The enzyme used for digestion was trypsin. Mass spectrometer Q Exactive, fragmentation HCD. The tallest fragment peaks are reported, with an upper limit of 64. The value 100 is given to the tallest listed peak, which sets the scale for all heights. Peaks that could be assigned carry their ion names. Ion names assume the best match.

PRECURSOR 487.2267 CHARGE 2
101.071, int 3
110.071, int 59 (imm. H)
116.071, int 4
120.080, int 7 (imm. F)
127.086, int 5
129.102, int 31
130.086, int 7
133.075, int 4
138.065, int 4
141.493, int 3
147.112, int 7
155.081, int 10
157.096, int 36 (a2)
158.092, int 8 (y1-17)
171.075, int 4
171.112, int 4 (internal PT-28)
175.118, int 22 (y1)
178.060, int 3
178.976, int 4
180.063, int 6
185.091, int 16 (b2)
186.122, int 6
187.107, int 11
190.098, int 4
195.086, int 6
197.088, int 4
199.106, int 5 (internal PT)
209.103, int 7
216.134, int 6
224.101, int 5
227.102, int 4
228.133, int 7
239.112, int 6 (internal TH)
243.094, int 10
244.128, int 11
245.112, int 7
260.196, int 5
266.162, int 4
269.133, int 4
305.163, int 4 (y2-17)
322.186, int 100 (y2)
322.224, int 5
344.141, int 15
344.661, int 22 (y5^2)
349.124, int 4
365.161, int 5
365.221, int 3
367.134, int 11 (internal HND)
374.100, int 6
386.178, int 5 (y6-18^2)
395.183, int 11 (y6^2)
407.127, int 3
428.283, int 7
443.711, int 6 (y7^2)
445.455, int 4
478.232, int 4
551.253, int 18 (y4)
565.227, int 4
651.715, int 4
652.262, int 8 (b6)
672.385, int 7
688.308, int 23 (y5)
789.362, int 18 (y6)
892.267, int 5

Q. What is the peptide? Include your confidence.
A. SPTHNDFR (prob. 0.99)

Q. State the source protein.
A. low-specificity L-threonine aldolase (DASC09_050050, A0AAV5QSV1, Saccharomycopsis crataegensis), residues 8 to 15.